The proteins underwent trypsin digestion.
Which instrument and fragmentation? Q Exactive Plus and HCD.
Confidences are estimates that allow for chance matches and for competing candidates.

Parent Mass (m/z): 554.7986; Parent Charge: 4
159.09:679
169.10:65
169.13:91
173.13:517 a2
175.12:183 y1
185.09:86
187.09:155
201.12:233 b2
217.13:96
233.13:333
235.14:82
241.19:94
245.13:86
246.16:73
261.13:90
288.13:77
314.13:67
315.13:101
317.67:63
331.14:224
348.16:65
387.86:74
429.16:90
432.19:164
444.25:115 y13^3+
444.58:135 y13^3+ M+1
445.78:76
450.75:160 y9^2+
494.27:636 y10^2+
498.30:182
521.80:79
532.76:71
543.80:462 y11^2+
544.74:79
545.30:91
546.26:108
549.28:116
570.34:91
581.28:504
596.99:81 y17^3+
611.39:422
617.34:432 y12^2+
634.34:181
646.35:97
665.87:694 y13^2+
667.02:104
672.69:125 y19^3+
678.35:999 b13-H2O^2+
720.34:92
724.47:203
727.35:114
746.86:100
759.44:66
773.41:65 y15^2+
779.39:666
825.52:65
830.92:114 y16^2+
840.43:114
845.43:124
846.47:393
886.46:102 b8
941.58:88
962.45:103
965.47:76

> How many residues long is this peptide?
The peptide has 21 residues.

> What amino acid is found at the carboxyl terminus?
R, arginine.

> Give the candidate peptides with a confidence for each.
SLLNKDNTPFVSGSSAGPIRR
Confidence: 90%
Likely also present: RLVELITTEPSEDVPM[+15.9949]SKR, charge 4, m/z 554.80; its peaks: b4 498.30, b5 611.39, y5 634.34, b6 724.47, b7 825.52